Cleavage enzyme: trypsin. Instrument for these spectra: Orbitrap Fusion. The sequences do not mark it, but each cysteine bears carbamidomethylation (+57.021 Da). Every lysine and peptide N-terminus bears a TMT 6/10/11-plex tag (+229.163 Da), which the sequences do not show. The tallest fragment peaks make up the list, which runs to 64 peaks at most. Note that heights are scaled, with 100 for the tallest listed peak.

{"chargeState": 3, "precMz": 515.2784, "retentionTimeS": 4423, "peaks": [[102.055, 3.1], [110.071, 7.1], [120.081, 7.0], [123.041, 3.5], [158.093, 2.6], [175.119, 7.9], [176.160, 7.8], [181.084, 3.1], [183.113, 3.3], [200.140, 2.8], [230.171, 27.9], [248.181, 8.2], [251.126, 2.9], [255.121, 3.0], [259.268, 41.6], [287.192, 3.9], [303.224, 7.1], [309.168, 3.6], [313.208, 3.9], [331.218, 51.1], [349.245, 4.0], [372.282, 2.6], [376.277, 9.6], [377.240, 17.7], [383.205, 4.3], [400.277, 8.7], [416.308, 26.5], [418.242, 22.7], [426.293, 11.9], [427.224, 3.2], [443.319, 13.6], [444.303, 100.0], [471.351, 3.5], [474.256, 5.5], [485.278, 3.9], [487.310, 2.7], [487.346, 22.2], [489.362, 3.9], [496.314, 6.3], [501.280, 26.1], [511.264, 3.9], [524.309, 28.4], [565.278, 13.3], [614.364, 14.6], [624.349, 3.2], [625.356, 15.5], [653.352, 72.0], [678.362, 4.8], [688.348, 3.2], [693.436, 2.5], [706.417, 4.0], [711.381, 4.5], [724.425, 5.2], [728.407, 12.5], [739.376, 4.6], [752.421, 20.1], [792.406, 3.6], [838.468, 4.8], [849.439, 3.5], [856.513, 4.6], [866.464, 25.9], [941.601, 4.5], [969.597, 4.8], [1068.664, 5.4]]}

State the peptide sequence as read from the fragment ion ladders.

At charge 3+, a precursor m/z of 515.2784 gives a neutral mass of 1542.813 Da.

y series, C-terminal end first, starting from the mass of water plus a proton (19.018):
y1 175.119: +156.101 = R
y 418.242: +243.123 = tentatively R + S, order unknown
y 565.278: +147.036 = M(+15.99)
y 678.362: +113.084 = L/I
y 792.406: +114.044 = N
Spacing between the final y ion and MH+: 751.41 = an open gap

The b series is read from the N-terminus and starts from a proton (1.007):
b1 377.240: +376.233 = F with the terminal +229.16
b2 524.309: +147.069 = F
b3 653.352: +129.043 = E
b4 752.421: +99.069 = V
b5 866.464: +114.043 = N

Together the steps give FFEVNLM[Oxidation]<gap 243.123>R, with each open stretch written as its mass. Any L could be I.

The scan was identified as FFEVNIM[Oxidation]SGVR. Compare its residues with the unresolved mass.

The gap of 243.123 is SGV, calculated 243.122.
Peptide mass: 1542.807 Da (calculated).

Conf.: 0.99
Peak annotations:
m/z 102.055: immonium E
m/z 120.081: immonium F
m/z 158.093: y1-NH3
m/z 175.119: y1
m/z 230.171: cleaved tag
m/z 349.245: a1
m/z 377.240: b1
m/z 418.242: y4
m/z 496.314: a2
m/z 501.280: y5-CH4SO
m/z 524.309: b2
m/z 565.278: y5
m/z 614.364: y6-CH4SO
m/z 625.356: a3
m/z 653.352: b3
m/z 678.362: y6
m/z 724.425: a4
m/z 728.407: y7-CH4SO
m/z 752.421: b4
m/z 792.406: y7
m/z 838.468: a5
m/z 849.439: b5-NH3
m/z 866.464: b5